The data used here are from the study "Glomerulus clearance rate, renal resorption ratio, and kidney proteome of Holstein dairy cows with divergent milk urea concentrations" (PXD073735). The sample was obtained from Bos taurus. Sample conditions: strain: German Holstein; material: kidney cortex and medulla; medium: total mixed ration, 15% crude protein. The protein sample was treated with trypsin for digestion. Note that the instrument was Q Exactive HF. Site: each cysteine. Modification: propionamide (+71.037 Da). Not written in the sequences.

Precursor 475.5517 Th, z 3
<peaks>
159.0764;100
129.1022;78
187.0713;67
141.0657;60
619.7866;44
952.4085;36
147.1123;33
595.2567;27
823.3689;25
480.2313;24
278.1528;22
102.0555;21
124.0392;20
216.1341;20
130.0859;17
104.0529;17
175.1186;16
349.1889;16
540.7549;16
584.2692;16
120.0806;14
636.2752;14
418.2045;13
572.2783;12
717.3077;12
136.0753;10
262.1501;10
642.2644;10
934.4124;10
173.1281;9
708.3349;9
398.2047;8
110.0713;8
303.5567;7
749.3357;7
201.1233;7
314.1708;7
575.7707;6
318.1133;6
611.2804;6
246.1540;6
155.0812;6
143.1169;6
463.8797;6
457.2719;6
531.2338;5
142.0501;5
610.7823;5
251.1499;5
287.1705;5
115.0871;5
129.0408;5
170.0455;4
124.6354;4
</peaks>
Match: GEASKEDIDMAMK (99%)
PTMs: none
Molecular formula: C57H97N15O23S2
Precursor error: +0.7 ppm
Intensity explained: 68%
Cleavages seen: 11 of 12
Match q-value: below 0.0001
Species: Bos taurus
Fragment matches: a2 at 159.08, y1-H2O at 129.10, b2 at 187.07, y11++ at 619.79, y8 at 952.41, y1 at 147.11, y5 at 595.26, y7 at 823.37, y4 at 480.23, y2 at 278.15, E immonium at 102.06, internal SK at 216.13, y1-NH3 at 130.09, M immonium at 104.05, y3 at 349.19, y9++ at 540.75, y10++ at 584.27, b7 at 717.31, y8-H2O at 934.41, y6 at 708.33, internal DMA at 318.11, y11-NH3++ at 611.28, y11-H2O++ at 610.78, internal ASK at 287.17